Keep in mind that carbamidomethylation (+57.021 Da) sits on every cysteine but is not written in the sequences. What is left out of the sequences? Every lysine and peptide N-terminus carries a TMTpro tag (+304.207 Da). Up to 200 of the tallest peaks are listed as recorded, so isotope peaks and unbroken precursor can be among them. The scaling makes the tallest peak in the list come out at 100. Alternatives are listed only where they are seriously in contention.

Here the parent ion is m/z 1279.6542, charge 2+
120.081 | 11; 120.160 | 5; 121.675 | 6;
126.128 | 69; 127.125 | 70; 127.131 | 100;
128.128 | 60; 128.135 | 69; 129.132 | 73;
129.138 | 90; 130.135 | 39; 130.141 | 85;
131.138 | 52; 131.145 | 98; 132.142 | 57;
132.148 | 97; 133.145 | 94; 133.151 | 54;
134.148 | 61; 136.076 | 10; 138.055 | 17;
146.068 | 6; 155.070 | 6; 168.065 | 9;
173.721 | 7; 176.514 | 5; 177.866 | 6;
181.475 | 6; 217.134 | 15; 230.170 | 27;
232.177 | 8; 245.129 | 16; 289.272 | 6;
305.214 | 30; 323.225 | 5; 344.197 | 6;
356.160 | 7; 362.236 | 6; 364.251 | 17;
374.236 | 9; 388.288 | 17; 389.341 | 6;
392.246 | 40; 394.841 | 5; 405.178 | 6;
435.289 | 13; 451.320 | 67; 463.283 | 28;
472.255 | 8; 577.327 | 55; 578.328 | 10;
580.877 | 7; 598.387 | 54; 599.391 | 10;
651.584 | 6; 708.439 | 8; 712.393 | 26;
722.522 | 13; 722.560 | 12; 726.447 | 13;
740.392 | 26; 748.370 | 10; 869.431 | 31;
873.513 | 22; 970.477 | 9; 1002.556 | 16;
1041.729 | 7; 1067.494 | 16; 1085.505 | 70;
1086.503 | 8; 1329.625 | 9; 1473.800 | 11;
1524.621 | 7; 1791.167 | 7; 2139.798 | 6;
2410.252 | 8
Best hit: SANYETDPFVQEFQFK
Confidence in the match: firm, 99%
Molecular formula: C106[13C]14H174N22[15N]4O35 | Error: -1.9 ppm | Observed mass: 2557.294 Da
Explained peaks: imm F (120.081), reporter (126.128), reporter (127.125), reporter (127.131), reporter (128.128), reporter (128.135), reporter (129.132), reporter (129.138), reporter (130.135), reporter (130.141), reporter (131.138), reporter (131.145), reporter (132.142), reporter (132.148), reporter (133.145), reporter (133.151), reporter (134.148), imm Y (136.076), int(PF-28) (217.134), int(PF) (245.129), whole tag (305.214), int(PFV) (344.197), a(1) (364.251), b(1) (392.246), int(QEF) (405.178), a(2) (435.289), y(1) (451.320), b(2) (463.283), int(PFVQ) (472.255), b(3) (577.327), b(3) M+1 (578.328), y(2) (598.387), y(2) M+1 (599.391), y(3)-18 (708.439), a(4) (712.393), y(3) (726.447), b(4) (740.392), int(PFVQEF) (748.370), b(5) (869.431), y(4) (873.513), b(6) (970.477), y(5) (1002.556), b(7)-18 (1067.494), b(7) (1085.505), b(7) M+1 (1086.503), b(9) (1329.625), y(9) (1473.800)

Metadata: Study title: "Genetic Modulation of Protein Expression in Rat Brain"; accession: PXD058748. Organism: Rattus norvegicus. Digestion: trypsin. The instrument in this experiment was Orbitrap Fusion; ions were fragmented by HCD.